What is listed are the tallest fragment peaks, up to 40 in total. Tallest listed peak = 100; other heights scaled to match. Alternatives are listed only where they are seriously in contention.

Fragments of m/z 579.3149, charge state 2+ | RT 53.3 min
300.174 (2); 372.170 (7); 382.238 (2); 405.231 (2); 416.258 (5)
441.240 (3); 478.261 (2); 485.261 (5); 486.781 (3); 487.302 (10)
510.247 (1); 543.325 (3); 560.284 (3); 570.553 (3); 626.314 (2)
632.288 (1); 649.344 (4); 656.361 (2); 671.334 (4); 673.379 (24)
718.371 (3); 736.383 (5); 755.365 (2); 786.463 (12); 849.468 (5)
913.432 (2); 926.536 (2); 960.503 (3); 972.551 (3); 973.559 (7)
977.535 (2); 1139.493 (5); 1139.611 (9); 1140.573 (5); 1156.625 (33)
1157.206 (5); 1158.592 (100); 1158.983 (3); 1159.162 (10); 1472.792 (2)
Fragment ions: 416.258 y3 +QRL, 487.302 y4 +A, 673.379 y5 +W, 786.463 y6 +L, 972.551 y7 +W, 486.781 y7(2+), 372.170 b3 +GQW, 485.261 b4 +L, 671.334 b5 +W, 656.361 y5-17, 478.261 y7-17(2+)
Best hit: GQWLWAQRL
Certainty: 99%
Modifications: none
Molecular formula: C55H80N16O12
Calculated mass: 1156.6142 Da
Mass error: +0.9 ppm
Explained intensity: 25%
Cleavages seen: 5 of 8
Source protein: Interferon regulatory factor 3 (IRF3, Q14653)
Residues: 278-286
Measured neutral mass: 1156.615 Da

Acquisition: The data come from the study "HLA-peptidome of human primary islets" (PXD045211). Species sampled: Homo sapiens. The sample: material: pancreatic islets; clinical group: non-diabetic donor; treatment: none (untreated); extract: HLA class I-bound peptides (W6/32 immunoprecipitation). There was no protease digestion in this experiment. Data were collected on timsTOF SCP.